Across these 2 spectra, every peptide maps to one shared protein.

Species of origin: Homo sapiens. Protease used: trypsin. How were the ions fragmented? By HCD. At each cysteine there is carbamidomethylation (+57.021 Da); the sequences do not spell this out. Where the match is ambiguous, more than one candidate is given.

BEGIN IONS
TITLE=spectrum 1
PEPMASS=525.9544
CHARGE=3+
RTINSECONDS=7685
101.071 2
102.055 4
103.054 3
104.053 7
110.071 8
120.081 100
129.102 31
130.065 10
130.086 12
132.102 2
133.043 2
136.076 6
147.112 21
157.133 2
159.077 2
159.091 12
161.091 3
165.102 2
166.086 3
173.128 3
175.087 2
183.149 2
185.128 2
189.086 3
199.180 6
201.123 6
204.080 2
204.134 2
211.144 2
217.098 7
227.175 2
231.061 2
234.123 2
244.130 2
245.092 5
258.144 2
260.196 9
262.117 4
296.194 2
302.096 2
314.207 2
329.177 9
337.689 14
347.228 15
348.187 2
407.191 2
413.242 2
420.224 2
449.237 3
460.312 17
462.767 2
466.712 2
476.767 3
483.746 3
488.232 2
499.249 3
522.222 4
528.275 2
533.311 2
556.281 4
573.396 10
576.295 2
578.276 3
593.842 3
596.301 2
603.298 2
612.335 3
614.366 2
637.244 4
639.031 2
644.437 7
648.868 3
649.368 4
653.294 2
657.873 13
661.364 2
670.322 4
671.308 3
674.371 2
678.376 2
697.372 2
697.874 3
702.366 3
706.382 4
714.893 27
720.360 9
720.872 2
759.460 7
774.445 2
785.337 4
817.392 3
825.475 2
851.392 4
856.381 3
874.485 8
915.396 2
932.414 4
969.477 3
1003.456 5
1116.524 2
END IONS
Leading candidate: FNQRGVDDALLSLK - almost certain, 99%
Ions assigned: 120.08 is Imm-F | 129.10 is y1-H2O | 714.89 is y13^2 | 147.11 is y1 | 460.31 is y4 | 347.23 is y3 | 657.87 is y12^2 | 130.09 is y1-NH3 | 573.40 is y5 | 260.20 is y2 | 874.49 is y8 | 644.44 is y6 | 759.46 is y7 | 201.12 is internal LS | 199.18 is internal LL-CO | 245.09 is b2-NH3 | 1003.46 is b9 | 262.12 is b2 | 932.41 is b8 | 649.37 is y12-H2O^2 M+1 | 173.13 is internal LS-CO | 702.37 is b6 | 593.84 is y11^2 | 648.87 is y12-H2O^2 | 817.39 is b7 | 674.37 is a6 | 227.18 is internal LL | 157.13 is internal AL-CO | 234.12 is a2 | 231.06 is internal DD | 302.10 is internal DDA | 101.07 is Imm-Q | 915.40 is b8-NH3 | 603.30 is b5 | 466.71 is b8^2 | 185.13 is internal AL | 314.21 is y6-NH3^2

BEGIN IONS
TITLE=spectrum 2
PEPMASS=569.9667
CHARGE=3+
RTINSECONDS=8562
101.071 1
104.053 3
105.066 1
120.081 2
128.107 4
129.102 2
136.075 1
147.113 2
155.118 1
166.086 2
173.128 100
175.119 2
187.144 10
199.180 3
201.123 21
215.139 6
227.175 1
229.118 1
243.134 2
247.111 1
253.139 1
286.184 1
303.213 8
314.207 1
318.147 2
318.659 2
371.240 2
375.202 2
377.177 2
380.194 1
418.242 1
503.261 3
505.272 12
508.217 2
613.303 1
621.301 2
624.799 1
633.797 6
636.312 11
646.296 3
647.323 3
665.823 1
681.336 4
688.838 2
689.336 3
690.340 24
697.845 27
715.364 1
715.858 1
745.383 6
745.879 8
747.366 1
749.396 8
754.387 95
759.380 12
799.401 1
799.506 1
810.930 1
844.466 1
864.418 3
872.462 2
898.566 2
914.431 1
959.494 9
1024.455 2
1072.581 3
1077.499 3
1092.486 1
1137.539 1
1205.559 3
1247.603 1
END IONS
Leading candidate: SIITRICDLMSDRK - almost certain, 99%
Ions assigned: 173.13 is a2 | 754.39 is y12^2 | 697.85 is y11^2 | 201.12 is b2 | 505.27 is y4 | 636.31 is y5 | 187.14 is internal IT-CO | 959.49 is b8 | 745.88 is y12-NH3^2 | 749.40 is y6 | 303.21 is y2 | 745.38 is y12-H2O^2 | 215.14 is internal IT | 503.26 is y12^3 | 1072.58 is b9 | 199.18 is internal II-CO | 104.05 is Imm-M | 647.32 is y10^2 | 864.42 is y7 | 689.34 is y11-NH3^2 | 129.10 is y1-H2O | 688.84 is y11-H2O^2 | 375.20 is y6^2 | 371.24 is internal ITR | 1024.46 is y8 | 147.11 is y1 | 318.66 is y5^2 | 314.21 is b3 | 229.12 is internal DL | 1137.54 is y9 | 810.93 is y13^2 | 253.14 is y4^2 | 844.47 is b7 | 286.18 is b5^2 | 227.18 is internal II | 418.24 is y3

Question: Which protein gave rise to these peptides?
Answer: Glutamate receptor ionotropic, NMDA 2B (GRIN2B, Q13224).

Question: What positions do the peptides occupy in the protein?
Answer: SIITRICDLMSDRK (80-93), FNQRGVDDALLSLK (709-722).

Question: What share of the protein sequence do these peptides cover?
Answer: Residues covered: 28; residues in the protein: 1484; coverage: 2%.